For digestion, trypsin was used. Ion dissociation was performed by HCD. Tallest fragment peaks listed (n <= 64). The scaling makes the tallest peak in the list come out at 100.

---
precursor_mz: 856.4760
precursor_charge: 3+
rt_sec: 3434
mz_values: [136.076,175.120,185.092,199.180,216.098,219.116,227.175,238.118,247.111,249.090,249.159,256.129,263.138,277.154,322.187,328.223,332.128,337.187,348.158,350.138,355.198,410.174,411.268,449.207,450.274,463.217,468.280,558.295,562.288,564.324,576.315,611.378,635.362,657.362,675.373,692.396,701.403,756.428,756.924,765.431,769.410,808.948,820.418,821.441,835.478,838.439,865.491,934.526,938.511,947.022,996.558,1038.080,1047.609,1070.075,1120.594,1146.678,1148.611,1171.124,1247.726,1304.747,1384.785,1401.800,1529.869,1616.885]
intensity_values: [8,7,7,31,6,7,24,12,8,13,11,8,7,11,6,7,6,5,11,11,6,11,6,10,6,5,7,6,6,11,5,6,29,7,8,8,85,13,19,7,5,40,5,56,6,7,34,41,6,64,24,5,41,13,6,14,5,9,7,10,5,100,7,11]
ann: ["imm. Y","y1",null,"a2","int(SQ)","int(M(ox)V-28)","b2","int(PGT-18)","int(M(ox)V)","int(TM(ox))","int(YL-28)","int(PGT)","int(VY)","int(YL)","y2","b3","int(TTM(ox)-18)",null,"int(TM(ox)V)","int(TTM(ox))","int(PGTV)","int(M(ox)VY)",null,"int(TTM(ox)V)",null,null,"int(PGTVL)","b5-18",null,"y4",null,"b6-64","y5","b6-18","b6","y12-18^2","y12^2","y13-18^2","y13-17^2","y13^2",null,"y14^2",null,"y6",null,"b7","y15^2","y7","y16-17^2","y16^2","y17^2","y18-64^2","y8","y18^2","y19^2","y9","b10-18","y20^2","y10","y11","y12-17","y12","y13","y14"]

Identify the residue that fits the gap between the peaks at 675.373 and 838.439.
The residue matching the gap of 163.066 is tyrosine (Y), residue mass 163.063.

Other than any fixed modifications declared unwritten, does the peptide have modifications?
Yep: oxidation on M5.

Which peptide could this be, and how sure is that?
  LLTTM(ox)VYLSQPGTVLLWANKFR (prob. 99%)

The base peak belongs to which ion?
m/z 1401.800 is y12: the last 12 residues (PGTVLLWANKFR), charge 1+.

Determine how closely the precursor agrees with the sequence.
Calculated m/z 856.4733 implies an error of +3.1 ppm.

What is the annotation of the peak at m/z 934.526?
m/z 934.526 is y7: the last 7 residues (LWANKFR), charge 1+.